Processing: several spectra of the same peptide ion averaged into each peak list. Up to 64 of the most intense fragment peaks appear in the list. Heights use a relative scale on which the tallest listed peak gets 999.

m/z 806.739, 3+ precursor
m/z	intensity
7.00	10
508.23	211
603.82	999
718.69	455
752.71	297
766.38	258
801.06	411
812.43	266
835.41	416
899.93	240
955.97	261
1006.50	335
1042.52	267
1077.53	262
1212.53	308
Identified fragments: 812.43 = y6; 603.82 = y10++; 766.38 = y13++; 955.97 = y16++; 1006.50 = y17++; 1077.53 = y19++; 718.69 = y19+++; 508.23 = b5; 1212.53 = b11; 801.06 = precursor-NH3+++
Proposed peptide: YTAATLEHGMHPPISPKPEWR [probable]
Modifications: none
Calculated mass: 2417.1950 Da
Matched intensity: 75%
Bonds covered: 6 of 20
Order not fixed by the main ion series: Y1-T2, L6-H8, G9-H11, P12-S15, P16-R21

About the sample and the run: The biological source of the sample is Zea mays. The data were collected using CID fragmentation.